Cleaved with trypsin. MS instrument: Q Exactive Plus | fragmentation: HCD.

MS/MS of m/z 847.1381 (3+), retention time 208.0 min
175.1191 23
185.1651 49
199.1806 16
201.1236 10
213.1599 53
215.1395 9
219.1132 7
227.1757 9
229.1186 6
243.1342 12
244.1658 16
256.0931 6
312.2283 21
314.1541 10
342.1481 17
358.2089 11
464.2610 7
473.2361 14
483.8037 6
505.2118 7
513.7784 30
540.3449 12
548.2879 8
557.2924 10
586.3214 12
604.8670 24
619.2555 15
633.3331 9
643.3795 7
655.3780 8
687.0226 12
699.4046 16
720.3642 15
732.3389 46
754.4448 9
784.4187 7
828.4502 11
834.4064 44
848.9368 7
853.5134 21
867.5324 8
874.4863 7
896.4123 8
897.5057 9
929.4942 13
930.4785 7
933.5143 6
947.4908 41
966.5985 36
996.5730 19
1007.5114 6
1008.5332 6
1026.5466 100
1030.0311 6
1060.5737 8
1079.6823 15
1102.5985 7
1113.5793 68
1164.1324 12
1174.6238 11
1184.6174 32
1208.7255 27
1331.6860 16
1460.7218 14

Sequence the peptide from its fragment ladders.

From precursor m/z 847.1381 and charge 3+, the neutral mass comes to 2538.392 Da.

y series, C-terminal end first, starting from the mass of water plus a proton (19.018):
y2 244.1658: +225.1480 = a gap consistent with K + P
y3 358.2089: +114.0431 = N
y4 473.2361: +115.0272 = D
y5 586.3214: +113.0853 = L/I
y6 699.4046: +113.0832 = L/I
y7 828.4502: +129.0456 = E
y8 929.4942: +101.0440 = T
y9 1026.5466: +97.0524 = P
y10 1113.5793: +87.0327 = S
y11 1184.6174: +71.0381 = A
y12 1331.6860: +147.0686 = F
y13 1460.7218: +129.0358 = E
What remains between the final y ion and the whole peptide (MH+)? 1078.68 = an unassigned stretch

b ions: N-terminus first, starting mass one proton (1.007):
b2 213.1599: +212.1526 = a gap consistent with L/I + V
b3 312.2283: +99.0684 = V
b5 540.3449: +228.1166 = a gap consistent with D + L/I, or E + V
b 853.5134: +313.1685 = an unassigned stretch
b 966.5985: +113.0851 = L/I
b 1079.6823: +113.0838 = L/I
b 1208.7255: +129.0432 = E

Partial sequence: <gap 212.1526>V<gap 228.1166><gap 313.1685>LLEFASPTELLDN<gap 225.1480>. Mass does not tell L from I, so L stands for either.

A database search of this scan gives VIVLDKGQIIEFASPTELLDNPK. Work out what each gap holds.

212.1526 Da is VI, whose residues add up to 212.152.
228.1166 Da is LD, whose residues add up to 228.111.
313.1685 Da is KGQ, whose residues add up to 313.175.
225.1480 Da is PK, whose residues add up to 225.148.
Its calculated mass is 2538.395 Da, and the precursor gives 2538.392.

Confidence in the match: confident, 99%
Identified fragments: 185.1651 -> a2, 199.1806 -> internal II-CO, 201.1236 -> internal LD-CO, 213.1599 -> b2, 215.1395 -> internal IE-CO, 219.1132 -> internal FA, 227.1757 -> internal II, 229.1186 -> internal LD, 243.1342 -> internal IE, 244.1658 -> y2, 312.2283 -> b3, 358.2089 -> y3, 473.2361 -> y4, 483.8037 -> b9++, 513.7784 -> y9++, 540.3449 -> b5, 548.2879 -> y10-H2O++, 557.2924 -> y10++, 586.3214 -> y5, 604.8670 -> b11++, 699.4046 -> y6, 828.4502 -> y7, 853.5134 -> b8, 929.4942 -> y8, 966.5985 -> b9, 1008.5332 -> y9-H2O, 1026.5466 -> y9, 1079.6823 -> b10, 1113.5793 -> y10, 1164.1324 -> y21++, 1184.6174 -> y11, 1208.7255 -> b11, 1331.6860 -> y12, 1460.7218 -> y13